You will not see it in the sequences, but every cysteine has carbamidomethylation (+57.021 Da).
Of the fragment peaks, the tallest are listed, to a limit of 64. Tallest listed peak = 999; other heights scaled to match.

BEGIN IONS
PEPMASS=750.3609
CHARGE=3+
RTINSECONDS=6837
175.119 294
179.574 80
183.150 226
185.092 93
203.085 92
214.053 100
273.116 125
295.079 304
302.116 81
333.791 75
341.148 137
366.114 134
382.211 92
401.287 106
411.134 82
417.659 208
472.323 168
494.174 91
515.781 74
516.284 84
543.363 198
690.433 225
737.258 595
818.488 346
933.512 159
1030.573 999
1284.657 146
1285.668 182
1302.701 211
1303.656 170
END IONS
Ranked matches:
* M(ox)M(ox)AQGADPIGNTPDQFAALIR: 99%
Formula: C95H153N27O32S2
Calculated monoisotopic mass: 2248.0616 Da
Mass error: -0.3 ppm
Bonds covered: 13 of 20
From protein: Extra-cytoplasmic Solute Receptor protein (bug, Q1LIK9)
Protein positions: 295-315
Protein's organism: Cupriavidus metallidurans
Fragment matches: y1 at 175.119, y3 at 401.287, y4 at 472.323, y5 at 543.363, y6 at 690.433, y7 at 818.488, y8 at 933.512, y9 at 1030.573, y9++ at 515.781, y12 at 1302.701, b2 at 295.079, b3 at 366.114, b4 at 494.174, b7 at 737.258, y12-H2O at 1284.657, y12-NH3 at 1285.668, b3-CH4SO at 302.116, internal PDQ at 341.148, internal PIGN at 382.211, y9++ iso1 at 516.284

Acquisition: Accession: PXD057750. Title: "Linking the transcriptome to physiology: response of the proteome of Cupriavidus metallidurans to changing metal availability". Sample species: Cupriavidus metallidurans CH34. Recorded for this sample: medium: Tris-buffered mineral salt medium with sodium gluconate. The peptides come from proteins digested with trypsin. The instrument was Orbitrap Exploris 480, and the fragmentation method was HCD.